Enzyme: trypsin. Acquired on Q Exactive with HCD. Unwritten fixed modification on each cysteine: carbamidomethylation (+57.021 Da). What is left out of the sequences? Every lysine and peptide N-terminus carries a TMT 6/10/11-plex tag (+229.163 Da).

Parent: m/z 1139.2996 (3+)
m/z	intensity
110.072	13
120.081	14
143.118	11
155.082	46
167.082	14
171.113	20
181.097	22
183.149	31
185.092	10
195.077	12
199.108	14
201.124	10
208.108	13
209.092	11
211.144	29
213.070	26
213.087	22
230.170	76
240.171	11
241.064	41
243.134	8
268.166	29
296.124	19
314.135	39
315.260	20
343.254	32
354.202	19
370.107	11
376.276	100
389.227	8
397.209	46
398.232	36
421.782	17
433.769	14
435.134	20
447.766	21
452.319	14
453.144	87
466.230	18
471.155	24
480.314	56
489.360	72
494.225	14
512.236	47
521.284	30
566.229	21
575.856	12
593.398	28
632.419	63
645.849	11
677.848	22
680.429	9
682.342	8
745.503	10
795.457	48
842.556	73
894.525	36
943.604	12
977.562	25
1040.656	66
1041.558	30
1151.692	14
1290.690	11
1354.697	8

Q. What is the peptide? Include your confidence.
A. IHISDVM[Oxidation]PTDLPGLEDLGVQPTPLE[Methyl]LK, probability 90%

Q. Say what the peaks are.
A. 110.07 (H immonium) | 143.12 (int(GL-CO)) | 155.08 (int(PG)) | 171.11 (int(GL)) | 181.10 (int(PT-H2O)) | 183.15 (int(LP-CO)) | 199.11 (int(PT)) | 201.12 (int(IS)) | 211.14 (int(LP)) | 230.17 (whole tag) | 243.13 (int(LE)) | 268.17 (int(LPG)) | 296.12 (int(PTD-H2O)) | 314.14 (int(PTD)) | 315.26 (a1) | 343.25 (b1) | 354.20 (int(PLE[Methyl])) | 376.28 (y1) | 389.23 (b5-H2O++) | 397.21 (int(PGLE)) | 398.23 (b5++) | 421.78 (y5++) | 447.77 (b6++) | 452.32 (a2) | 480.31 (b2) | 489.36 (y2) | 512.24 (int(PGLED)) | 521.28 (b7++) | 575.86 (y8-H2O++) | 593.40 (b3) | 632.42 (y3) | 677.85 (b10++) | 680.43 (b4) | 745.50 (y4) | 795.46 (b5) | 842.56 (y5) | 894.53 (b6) | 943.60 (y6) | 977.56 (b7-CH4SO) | 1040.66 (y7) | 1041.56 (b7) | 1151.69 (y8-NH3) | 1290.69 (b10-CH4SO) | 1354.70 (b10)

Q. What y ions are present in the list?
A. y1, y2, y3, y4, y5, y6 and y7.

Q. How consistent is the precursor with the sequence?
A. The error is +1.3 ppm, given a calculated m/z of 1139.2981.

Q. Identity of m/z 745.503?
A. m/z 745.503, ion y4, the last 4 residues (LELK), charge 1+.